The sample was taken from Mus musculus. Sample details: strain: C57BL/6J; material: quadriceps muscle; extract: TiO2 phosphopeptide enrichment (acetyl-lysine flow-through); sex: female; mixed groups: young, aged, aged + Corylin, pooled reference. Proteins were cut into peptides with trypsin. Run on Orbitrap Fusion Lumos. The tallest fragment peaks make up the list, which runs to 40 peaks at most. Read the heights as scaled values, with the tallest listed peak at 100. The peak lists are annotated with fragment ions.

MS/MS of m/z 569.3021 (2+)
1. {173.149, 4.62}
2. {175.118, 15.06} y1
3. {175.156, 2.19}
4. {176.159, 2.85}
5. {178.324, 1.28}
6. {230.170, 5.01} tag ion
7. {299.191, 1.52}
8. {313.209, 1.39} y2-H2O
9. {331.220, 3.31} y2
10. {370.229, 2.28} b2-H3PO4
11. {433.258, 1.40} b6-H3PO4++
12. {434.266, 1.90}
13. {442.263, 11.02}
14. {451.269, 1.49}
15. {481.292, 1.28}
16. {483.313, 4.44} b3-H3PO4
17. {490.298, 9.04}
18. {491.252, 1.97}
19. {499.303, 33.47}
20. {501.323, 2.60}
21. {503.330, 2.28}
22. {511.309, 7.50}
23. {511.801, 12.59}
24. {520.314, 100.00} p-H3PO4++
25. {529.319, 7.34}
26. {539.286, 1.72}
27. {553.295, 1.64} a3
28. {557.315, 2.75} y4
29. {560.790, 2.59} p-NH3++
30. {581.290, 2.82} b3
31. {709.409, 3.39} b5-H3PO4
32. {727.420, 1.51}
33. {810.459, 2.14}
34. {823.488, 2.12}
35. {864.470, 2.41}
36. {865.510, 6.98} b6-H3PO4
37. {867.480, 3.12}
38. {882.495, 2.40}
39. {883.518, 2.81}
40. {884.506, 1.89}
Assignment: [TMT6plex]-S[Phospho]AIPERR (95%)
Mods: a TMT 6/10/11-plex tag on the N-terminus and phosphorylation on S1; Chemical formula: C42[13C]4H82N14[15N]O16P; Theoretical neutral mass: 1136.5906 Da; Matched intensity: 55%; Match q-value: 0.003